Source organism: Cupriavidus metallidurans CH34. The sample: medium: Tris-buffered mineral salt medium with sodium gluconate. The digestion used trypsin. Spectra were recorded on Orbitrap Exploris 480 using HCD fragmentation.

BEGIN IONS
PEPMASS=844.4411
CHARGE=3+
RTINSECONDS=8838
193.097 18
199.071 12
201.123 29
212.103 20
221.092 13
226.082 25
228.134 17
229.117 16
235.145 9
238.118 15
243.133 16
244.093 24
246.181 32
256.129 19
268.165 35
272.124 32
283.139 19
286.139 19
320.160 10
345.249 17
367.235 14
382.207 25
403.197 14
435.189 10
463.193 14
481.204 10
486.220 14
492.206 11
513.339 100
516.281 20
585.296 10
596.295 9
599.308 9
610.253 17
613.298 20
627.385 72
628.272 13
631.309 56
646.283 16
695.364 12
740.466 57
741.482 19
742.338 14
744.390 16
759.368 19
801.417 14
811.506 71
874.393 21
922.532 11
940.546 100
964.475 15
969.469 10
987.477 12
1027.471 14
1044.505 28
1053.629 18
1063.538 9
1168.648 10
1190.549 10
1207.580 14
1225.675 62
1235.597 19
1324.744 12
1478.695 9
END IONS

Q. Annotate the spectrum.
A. 246.181 -> y2; 345.249 -> y3; 513.339 -> y5; 627.385 -> y6; 740.466 -> y7; 811.506 -> y8; 940.546 -> y9; 1053.629 -> y10; 1168.648 -> y11; 1225.675 -> y12; 1324.744 -> y13; 244.093 -> b2; 646.283 -> b6; 759.368 -> b7; 874.393 -> b8; 987.477 -> b9; 1044.505 -> b10; 922.532 -> y9-H2O; 226.082 -> b2-H2O; 481.204 -> b5-H2O; 628.272 -> b6-H2O; 742.338 -> b7-NH3; 969.469 -> b9-H2O; 1027.471 -> b10-NH3; 193.097 -> int. GY-CO; 201.123 -> int. ID-CO; 212.103 -> int. NP; 221.092 -> int. GY; 228.134 -> int. IN; 229.117 -> int. ID; 238.118 -> int. PGT-H2O; 243.133 -> int. IE; 256.129 -> int. PGT; 268.165 -> int. PAV; 272.124 -> int. VGD; 283.139 -> int. NPA; 286.139 -> int. DIG; 320.160 -> int. GYV; 367.235 -> int. PAVV; 382.207 -> int. NPAV; 403.197 -> int. PGTF; 435.189 -> int. YVGD; 516.281 -> int. PGTFI; 631.309 -> int. PGTFID

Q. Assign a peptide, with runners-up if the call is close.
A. ENPGTFIDIGYVGDIEAINPAVVK [0.99]

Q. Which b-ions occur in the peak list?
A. b2, b6, b7, b8, b9 and b10.

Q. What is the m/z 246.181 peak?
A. Identity of m/z 246.181: y2 - the last 2 residues (VK), charge 1+.

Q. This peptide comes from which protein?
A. Acetylglutamate kinase (argB, Q1LS50), residues 159 to 182.

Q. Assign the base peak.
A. The annotation at m/z 513.339 is y5, which stands for the last 5 residues (PAVVK), charge 1+.